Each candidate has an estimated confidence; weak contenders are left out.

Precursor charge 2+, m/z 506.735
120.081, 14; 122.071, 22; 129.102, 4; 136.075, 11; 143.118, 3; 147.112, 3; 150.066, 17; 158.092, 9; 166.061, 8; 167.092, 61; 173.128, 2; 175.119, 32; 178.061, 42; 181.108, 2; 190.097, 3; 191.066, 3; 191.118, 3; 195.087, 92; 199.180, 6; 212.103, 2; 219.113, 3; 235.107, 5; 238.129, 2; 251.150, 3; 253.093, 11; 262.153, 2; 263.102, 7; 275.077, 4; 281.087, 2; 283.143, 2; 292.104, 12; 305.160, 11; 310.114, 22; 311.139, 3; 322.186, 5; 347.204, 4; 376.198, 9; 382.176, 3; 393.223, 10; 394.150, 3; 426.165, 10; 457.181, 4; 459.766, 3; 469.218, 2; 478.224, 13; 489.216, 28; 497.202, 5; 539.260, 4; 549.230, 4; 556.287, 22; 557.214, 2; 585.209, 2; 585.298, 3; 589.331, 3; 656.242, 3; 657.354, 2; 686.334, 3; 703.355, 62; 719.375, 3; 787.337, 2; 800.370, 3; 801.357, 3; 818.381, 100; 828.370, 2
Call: GHDFYAFR
Reliability: 99%
Lower-ranked matches: n/a
Mods: none | Chemical formula: C48H61N13O12 | Calculated monoisotopic mass: 1011.4563 Da | Intensity explained: 74% | Protein: Sigma 54 modulation/S30EA ribosomal protein C-terminal domain-containing protein (AXG93_1513s1140, A0A176W9G9) | Protein's organism: Marchantia polymorpha | Measured neutral mass: 1011.455 Da | Cleavage: one end was not made by the enzyme
Identified fragments:
| m/z | ion |
|---|---|
| 175.119 | y1 |
| 322.186 | y2 |
| 393.223 | y3 |
| 556.287 | y4 |
| 703.355 | y5 |
| 818.381 | y6 |
| 478.224 | y7++ |
| 195.087 | b2 |
| 310.114 | b3 |
| 457.181 | b4 |
| 158.092 | y1-NH3 |
| 305.160 | y2-NH3 |
| 376.198 | y3-NH3 |
| 539.260 | y4-NH3 |
| 686.334 | y5-NH3 |
| 800.370 | y6-H2O |
| 801.357 | y6-NH3 |
| 469.218 | y7-H2O++ |
| 292.104 | b3-H2O |
| 167.092 | a2 |
| 191.118 | int. AF-CO |
| 219.113 | int. AF |
| 235.107 | int. YA |
| 253.093 | int. HD |
| 263.102 | int. DF |
| 283.143 | int. FY-CO |
| 311.139 | int. FY |
| 382.176 | int. FYA |
| 426.165 | int. DFY |
| 497.202 | int. DFYA |
| 120.081 | imm(F) |
| 136.075 | imm(Y) |

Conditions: The sample was sourced from Marchantia polymorpha. Proteolytic enzyme: trypsin. The fragmentation method was HCD, and the measurements were made on Orbitrap Exploris 480.